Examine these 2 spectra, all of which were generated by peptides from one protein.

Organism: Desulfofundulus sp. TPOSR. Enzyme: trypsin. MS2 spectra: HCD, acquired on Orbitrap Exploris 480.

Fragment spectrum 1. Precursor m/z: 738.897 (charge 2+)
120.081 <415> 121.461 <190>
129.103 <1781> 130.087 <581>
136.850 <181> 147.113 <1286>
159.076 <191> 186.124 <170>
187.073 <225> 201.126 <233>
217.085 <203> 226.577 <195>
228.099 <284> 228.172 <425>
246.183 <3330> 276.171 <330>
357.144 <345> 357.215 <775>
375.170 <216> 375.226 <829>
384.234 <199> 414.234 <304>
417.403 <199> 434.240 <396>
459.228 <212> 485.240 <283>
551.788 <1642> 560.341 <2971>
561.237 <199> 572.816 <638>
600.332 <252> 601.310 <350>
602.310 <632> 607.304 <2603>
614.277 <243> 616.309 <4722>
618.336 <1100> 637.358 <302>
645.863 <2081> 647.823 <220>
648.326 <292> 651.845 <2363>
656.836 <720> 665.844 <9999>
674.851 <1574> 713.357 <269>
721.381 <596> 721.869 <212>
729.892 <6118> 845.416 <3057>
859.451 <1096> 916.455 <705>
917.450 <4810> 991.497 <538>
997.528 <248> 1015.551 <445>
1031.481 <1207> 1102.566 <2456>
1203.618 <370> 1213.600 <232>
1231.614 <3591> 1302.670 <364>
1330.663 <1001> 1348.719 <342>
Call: GEFKRPSDGKEVK [99%]
Annotation:
120.081 <415> [imm. F] 121.461 <190> [unknown]
129.103 <1781> [y1-H2O] 130.087 <581> [y1-NH3]
136.850 <181> [unknown] 147.113 <1286> [y1]
159.076 <191> [a2] 186.124 <170> [GK internal]
187.073 <225> [b2] 201.126 <233> [unknown]
217.085 <203> [unknown] 226.577 <195> [unknown]
228.099 <284> [unknown] 228.172 <425> [y2-H2O]
246.183 <3330> [y2] 276.171 <330> [FK internal]
357.144 <345> [PSDG internal] 357.215 <775> [y3-H2O]
375.170 <216> [unknown] 375.226 <829> [y3]
384.234 <199> [unknown] 414.234 <304> [GKEV internal]
417.403 <199> [unknown] 434.240 <396> [unknown]
459.228 <212> [b8++] 485.240 <283> [PSDGK internal]
551.788 <1642> [b10++] 560.341 <2971> [y5]
561.237 <199> [unknown] 572.816 <638> [unknown]
600.332 <252> [b5-H2O] 601.310 <350> [b5-NH3]
602.310 <632> [unknown] 607.304 <2603> [b11-H2O++]
614.277 <243> [PSDGKE internal] 616.309 <4722> [b11++]
618.336 <1100> [b5] 637.358 <302> [y11-NH3++]
645.863 <2081> [y11++] 647.823 <220> [unknown]
648.326 <292> [unknown] 651.845 <2363> [unknown]
656.836 <720> [b12-H2O++] 665.844 <9999> [b12++]
674.851 <1574> [unknown] 713.357 <269> [unknown]
721.381 <596> [unknown] 721.869 <212> [unknown]
729.892 <6118> [precursor-H2O++] 845.416 <3057> [unknown]
859.451 <1096> [y8] 916.455 <705> [unknown]
917.450 <4810> [b8] 991.497 <538> [unknown]
997.528 <248> [unknown] 1015.551 <445> [y9]
1031.481 <1207> [unknown] 1102.566 <2456> [b10]
1203.618 <370> [a11] 1213.600 <232> [b11-H2O]
1231.614 <3591> [b11] 1302.670 <364> [unknown]
1330.663 <1001> [b12] 1348.719 <342> [unknown]

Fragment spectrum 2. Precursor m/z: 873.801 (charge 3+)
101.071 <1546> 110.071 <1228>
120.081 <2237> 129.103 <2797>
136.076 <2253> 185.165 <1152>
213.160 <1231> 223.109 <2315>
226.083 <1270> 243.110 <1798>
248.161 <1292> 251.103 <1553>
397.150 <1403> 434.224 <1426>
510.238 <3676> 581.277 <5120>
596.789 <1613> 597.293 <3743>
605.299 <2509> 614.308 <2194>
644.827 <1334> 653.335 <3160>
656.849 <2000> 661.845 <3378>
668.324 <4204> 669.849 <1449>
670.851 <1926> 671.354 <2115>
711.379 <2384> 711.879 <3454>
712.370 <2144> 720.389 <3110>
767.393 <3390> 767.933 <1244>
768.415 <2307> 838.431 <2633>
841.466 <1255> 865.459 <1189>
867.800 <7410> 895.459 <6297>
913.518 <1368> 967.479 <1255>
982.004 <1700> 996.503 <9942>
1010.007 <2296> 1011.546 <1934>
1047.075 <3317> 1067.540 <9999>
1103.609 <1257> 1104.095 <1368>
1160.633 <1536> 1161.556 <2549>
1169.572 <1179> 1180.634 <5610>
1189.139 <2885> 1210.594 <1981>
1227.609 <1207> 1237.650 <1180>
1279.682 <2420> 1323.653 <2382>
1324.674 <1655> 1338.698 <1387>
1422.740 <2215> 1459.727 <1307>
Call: QNGNLATERVGSIVLATGAVAYDATK [99%]
Annotation:
101.071 <1546> [a1] 110.071 <1228> [unknown]
120.081 <2237> [unknown] 129.103 <2797> [y1-H2O]
136.076 <2253> [imm. Y] 185.165 <1152> [IV-CO internal]
213.160 <1231> [IV internal] 223.109 <2315> [unknown]
226.083 <1270> [b2-NH3] 243.110 <1798> [b2]
248.161 <1292> [y2] 251.103 <1553> [unknown]
397.150 <1403> [b4-NH3] 434.224 <1426> [y4]
510.238 <3676> [b5-NH3] 581.277 <5120> [b6-NH3]
596.789 <1613> [unknown] 597.293 <3743> [y5]
605.299 <2509> [b12-H2O++] 614.308 <2194> [b12++]
644.827 <1334> [unknown] 653.335 <3160> [unknown]
656.849 <2000> [unknown] 661.845 <3378> [b13-H2O++]
668.324 <4204> [y6] 669.849 <1449> [unknown]
670.851 <1926> [b13++] 671.354 <2115> [b13++ 13C]
711.379 <2384> [b14-H2O++] 711.879 <3454> [b14-NH3++]
712.370 <2144> [unknown] 720.389 <3110> [b14++]
767.393 <3390> [y7] 767.933 <1244> [b15-H2O++]
768.415 <2307> [b15-NH3++] 838.431 <2633> [y8]
841.466 <1255> [unknown] 865.459 <1189> [unknown]
867.800 <7410> [precursor-H2O+++] 895.459 <6297> [y9]
913.518 <1368> [unknown] 967.479 <1255> [unknown]
982.004 <1700> [unknown] 996.503 <9942> [y10]
1010.007 <2296> [unknown] 1011.546 <1934> [y20++]
1047.075 <3317> [y21++] 1067.540 <9999> [y11]
1103.609 <1257> [y22++] 1104.095 <1368> [unknown]
1160.633 <1536> [y23++] 1161.556 <2549> [unknown]
1169.572 <1179> [unknown] 1180.634 <5610> [y12]
1189.139 <2885> [y24++] 1210.594 <1981> [b12-NH3]
1227.609 <1207> [b12] 1237.650 <1180> [y25-NH3++]
1279.682 <2420> [y13] 1323.653 <2382> [b13-NH3]
1324.674 <1655> [unknown] 1338.698 <1387> [unknown]
1422.740 <2215> [b14-NH3] 1459.727 <1307> [unknown]

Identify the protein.
Putative adenylylsulfate reductase-associated electron transfer protein QmoB (SAMN02745219_03060, A0A1M6L585, Desulfofundulus thermosubterraneus).

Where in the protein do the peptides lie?
QNGNLATERVGSIVLATGAVAYDATK (232-257), GEFKRPSDGKEVK (282-294).

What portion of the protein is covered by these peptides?
A total of 39 of 736 residues (5%).